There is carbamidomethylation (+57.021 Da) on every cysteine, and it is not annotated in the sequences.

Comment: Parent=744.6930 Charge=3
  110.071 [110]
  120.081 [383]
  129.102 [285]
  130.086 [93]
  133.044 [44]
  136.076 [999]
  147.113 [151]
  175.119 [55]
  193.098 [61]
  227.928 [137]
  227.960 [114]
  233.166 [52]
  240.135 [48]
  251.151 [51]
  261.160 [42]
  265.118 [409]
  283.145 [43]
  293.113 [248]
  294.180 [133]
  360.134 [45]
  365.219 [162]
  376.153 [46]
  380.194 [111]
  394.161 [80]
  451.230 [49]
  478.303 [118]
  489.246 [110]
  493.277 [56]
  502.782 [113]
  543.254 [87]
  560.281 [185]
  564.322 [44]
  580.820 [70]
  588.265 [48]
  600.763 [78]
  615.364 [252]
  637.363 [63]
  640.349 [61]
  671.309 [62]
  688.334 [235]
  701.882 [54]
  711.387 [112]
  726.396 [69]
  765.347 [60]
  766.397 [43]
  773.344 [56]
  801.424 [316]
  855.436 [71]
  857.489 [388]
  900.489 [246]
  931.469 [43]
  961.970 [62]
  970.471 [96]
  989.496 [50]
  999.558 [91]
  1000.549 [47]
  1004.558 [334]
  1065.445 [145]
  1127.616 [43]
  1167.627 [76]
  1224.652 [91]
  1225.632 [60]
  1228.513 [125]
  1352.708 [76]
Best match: YETEKNN[+0.9840]GAGYFLEHLAFK
Assignment confidence: probable, 90%
Lower-ranked matches: YETEKN[+0.9840]NGAGYFLEHLAFK - unlikely, 5%
The site of the modification is ambiguous.
Mods: deamidation on N7 | Chemical formula: C103H146N24O32 | Calculated mass: 2231.0535 Da | Precursor mass error: +1.6 ppm | Species: Mus musculus | Precursor neutral mass: 2231.057 Da | Residues whose order the peaks leave open: Y1-E2, K5-N6, G8-A9, L13-E14
Annotation under the best match: y1 +K = 147.113; y2 +F = 294.180; y3 +A = 365.219; y4 +L = 478.303; y5 +H = 615.364; y7 +LE = 857.489; y8 +F = 1004.558; y8 2+ = 502.782; y9 +Y = 1167.627; y10 +G = 1224.652; y12 +GA = 1352.708; y15 2+ +KNN[+0.9840] = 855.436; b2 +YE = 293.113; b3 +T = 394.161; b6 +EKN = 765.347; b10 = 1065.445; b11 +Y = 1228.513; y1-H2O = 129.102; y1-NH3 = 130.086; y6-H2O = 726.396; y17-NH3 2+ = 961.970; b3-H2O = 376.153; a2 = 265.118; int FL-CO = 233.166; int HL = 251.151; int FL = 261.160; int LEH = 380.194; int EHLA = 451.230; int LEHL = 493.277; imm. H = 110.071; imm. F = 120.081; imm. Y = 136.076

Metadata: The study covers Mus musculus and Heterocephalus glaber. Conditions of this sample: extract: in-gel tryptic digest. The proteins had been digested by trypsin. Run on Orbitrap Exploris 480, fragmented with HCD.